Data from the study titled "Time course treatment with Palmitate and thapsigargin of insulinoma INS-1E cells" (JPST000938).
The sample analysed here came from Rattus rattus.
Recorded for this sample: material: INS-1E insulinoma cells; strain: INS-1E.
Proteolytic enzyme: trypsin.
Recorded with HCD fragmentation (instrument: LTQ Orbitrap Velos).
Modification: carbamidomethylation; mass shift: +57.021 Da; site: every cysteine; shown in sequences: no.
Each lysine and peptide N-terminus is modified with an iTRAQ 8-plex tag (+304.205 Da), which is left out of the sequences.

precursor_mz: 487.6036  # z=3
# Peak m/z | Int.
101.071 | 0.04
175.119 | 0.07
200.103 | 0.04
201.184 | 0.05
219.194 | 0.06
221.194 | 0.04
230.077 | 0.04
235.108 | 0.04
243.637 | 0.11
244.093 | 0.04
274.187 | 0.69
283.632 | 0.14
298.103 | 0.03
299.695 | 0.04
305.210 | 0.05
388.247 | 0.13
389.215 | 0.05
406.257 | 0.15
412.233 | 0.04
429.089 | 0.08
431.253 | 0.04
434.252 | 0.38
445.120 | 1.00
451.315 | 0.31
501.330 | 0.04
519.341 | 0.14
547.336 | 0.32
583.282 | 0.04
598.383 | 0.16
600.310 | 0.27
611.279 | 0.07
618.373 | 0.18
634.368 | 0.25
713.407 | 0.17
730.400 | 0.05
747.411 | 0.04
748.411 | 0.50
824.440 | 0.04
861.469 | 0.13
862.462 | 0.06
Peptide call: TLDNLNPDVR (0.99)
Mods: only the fixed ones
Chemical formula: C55[13C]7H105N18[15N]O21
Monoisotopic mass: 1459.7938 Da
Precursor mass error: -3.3 ppm
Share of listed intensity explained: 43%
Cleavages seen: 9 of 9
Source protein: Transcription initiation factor TFIID subunit 2 (Taf2, F1LNY6)
Ion assignments: 175.12 -> y1 | 230.08 -> int(DN) | 243.64 -> y4^2 | 274.19 -> y2 | 305.21 -> cleaved tag | 389.22 -> y3 | 406.26 -> b1 | 501.33 -> b2-H2O | 519.34 -> b2 | 583.28 -> y5-NH3 | 600.31 -> y5 | 634.37 -> b3 | 713.41 -> y6 | 730.40 -> b4-H2O | 748.41 -> b4